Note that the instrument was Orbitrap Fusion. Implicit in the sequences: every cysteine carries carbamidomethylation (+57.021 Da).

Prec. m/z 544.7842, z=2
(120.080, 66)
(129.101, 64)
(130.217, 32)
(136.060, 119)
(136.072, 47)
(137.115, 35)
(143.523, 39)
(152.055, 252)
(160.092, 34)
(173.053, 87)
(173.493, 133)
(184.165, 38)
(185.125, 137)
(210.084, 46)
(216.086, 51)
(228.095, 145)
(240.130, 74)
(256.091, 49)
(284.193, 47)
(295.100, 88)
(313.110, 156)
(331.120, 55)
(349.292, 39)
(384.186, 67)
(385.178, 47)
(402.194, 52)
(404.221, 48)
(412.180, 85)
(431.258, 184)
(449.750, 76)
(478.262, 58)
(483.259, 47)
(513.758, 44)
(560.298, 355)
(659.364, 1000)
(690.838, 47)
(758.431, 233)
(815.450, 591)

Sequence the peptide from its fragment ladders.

The neutral mass is 1087.554 Da for the 2+ precursor at m/z 544.7842.

The y ladder begins at 19.018 (water plus a proton) and is read from the C-terminus:
y1 185.125: +166.107 = R(+10.01)
y2 284.193: +99.068 = V
y3 431.258: +147.065 = F
y4 560.298: +129.040 = E
y5 659.364: +99.066 = V
y6 758.431: +99.067 = V
y7 815.450: +57.019 = G
From the final y ion to the full peptide (MH+): 273.11 = perhaps C(+57.02) + L/I, or S + W (order unknown)

b ladder, read from the N-terminal end, beginning with a proton (1.007):
b2 173.053: +172.046 = perhaps D + G (order unknown)
b4 331.120: +158.067 = perhaps A + S, or G + T (order unknown)

b 173.053 plus y 815.450 differs from the neutral mass plus two protons by 101.07 = T

From these steps alone: {172.046}TGVVEFVR(+10.01).

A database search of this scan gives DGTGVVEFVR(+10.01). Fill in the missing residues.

- DG: calculated 172.048, observed 172.046
Calculated mass 1087.554 Da; observed 1087.554 Da.

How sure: 0.99
Peak annotations:
mz,ion
659.364,y5
815.450,y7
560.298,y4
758.431,y6
431.258,y3
313.110,b4-H2O
185.125,y1
173.053,b2
412.180,b5-H2O
449.750,y8-H2O²⁺
120.080,imm F
478.262,y9-H2O²⁺
331.120,b4
256.091,b3-H2O
284.193,y2